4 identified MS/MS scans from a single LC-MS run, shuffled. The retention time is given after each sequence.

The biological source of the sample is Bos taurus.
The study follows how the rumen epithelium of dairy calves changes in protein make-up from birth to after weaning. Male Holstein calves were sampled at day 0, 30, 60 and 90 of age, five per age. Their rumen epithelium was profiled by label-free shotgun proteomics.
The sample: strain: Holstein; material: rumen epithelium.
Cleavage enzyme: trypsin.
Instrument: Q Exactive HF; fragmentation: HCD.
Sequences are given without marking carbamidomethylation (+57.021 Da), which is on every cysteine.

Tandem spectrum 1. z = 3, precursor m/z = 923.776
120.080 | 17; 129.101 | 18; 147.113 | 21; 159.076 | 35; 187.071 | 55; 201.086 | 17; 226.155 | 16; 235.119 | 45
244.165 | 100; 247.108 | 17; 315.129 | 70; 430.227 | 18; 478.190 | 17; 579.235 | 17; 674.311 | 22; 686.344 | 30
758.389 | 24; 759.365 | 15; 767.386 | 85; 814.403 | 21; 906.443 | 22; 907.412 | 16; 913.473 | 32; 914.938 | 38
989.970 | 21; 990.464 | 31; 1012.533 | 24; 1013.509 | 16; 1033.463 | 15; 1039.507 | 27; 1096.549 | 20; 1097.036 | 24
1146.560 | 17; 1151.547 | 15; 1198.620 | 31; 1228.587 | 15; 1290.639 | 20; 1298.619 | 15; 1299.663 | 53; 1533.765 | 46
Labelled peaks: 147.113 [y1] | 244.165 [y2] | 430.227 [y4] | 686.344 [y7] | 814.403 [y8] | 913.473 [y9] | 1012.533 [y10] | 1198.620 [y11] | 1299.663 [y12] | 1533.765 [y14] | 767.386 [y14^2+] | 989.970 [y18^2+] | 1039.507 [y19^2+] | 1146.560 [y21^2+] | 187.071 [b2] | 315.129 [b3] | 478.190 [b4] | 579.235 [b5] | 129.101 [y1-18] | 226.155 [y2-18] | 758.389 [y14-18^2+] | 674.311 [b6-18] | 159.076 [a2] | 235.119 [PH internal] | 990.464 [y18^2+ M+1]
Call: GEQYTLVDNTDPHTWVVQGQAGEPK
Certainty: 99%
RT (min): 40.4

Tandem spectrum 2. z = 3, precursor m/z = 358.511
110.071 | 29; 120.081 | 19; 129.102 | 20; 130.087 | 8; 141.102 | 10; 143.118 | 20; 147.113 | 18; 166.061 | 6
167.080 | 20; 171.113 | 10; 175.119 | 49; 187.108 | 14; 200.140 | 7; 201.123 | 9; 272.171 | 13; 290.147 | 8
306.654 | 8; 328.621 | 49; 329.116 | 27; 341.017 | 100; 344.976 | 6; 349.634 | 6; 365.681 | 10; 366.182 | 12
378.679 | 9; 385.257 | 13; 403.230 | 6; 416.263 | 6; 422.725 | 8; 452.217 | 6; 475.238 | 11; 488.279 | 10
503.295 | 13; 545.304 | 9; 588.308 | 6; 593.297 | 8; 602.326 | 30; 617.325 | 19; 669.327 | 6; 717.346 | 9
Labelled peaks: 175.119 [y1] | 475.238 [y3] | 306.654 [y4^2+] | 669.327 [y5] | 378.679 [y6^2+] | 452.217 [y7^2+] | 171.113 [b2] | 143.118 [a2] | 110.071 [imm H] | 120.081 [imm F]
Call: AVFSGHYHR
Certainty: 90%
RT (min): 9.9

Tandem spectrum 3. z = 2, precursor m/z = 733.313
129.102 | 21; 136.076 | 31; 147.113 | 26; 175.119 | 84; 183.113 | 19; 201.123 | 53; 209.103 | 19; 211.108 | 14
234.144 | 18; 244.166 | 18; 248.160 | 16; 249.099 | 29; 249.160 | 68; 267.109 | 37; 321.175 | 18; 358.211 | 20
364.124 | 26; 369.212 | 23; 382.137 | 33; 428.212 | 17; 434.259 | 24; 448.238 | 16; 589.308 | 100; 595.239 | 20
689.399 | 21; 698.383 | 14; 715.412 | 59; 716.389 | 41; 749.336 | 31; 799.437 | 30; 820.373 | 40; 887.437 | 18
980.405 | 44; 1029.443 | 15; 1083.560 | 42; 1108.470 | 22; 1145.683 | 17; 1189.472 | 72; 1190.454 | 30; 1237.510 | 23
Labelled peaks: 175.119 [y1] | 589.308 [y5] | 749.336 [y6] | 820.373 [y7] | 980.405 [y8] | 1108.470 [y9] | 1237.510 [y10] | 211.108 [b2-18] | 201.123 [a2] | 136.076 [imm Y]
Call: EVEQCACPPGYR
Certainty: 99%
Likely also present: EHDPVGQMVNNPK [z=2] - 147.113 [y1] | 244.166 [y2] | 267.109 [b2] | 358.211 [y3] | 382.137 [b3] | 887.437 [y8] | 1083.560 [y10]
RT (min): 15.4

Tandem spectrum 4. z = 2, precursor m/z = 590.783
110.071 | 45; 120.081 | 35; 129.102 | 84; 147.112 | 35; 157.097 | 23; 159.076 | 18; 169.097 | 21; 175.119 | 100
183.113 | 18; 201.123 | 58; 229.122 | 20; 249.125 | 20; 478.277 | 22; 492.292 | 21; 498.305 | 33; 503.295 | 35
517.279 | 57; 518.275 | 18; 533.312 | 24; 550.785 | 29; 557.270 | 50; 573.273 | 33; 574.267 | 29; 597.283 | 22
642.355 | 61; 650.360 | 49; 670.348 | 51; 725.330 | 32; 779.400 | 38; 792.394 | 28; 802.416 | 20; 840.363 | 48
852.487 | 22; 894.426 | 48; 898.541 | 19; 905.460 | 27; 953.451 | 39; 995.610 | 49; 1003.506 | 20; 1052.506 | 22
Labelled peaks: 175.119 [y1] | 503.295 [y4] | 650.360 [y5] | 779.400 [y6] | 894.426 [y7] | 1052.506 [y9] | 120.081 [imm F]
Call: GAGTDEFTLNR
Certainty: 99%
RT (min): 25.9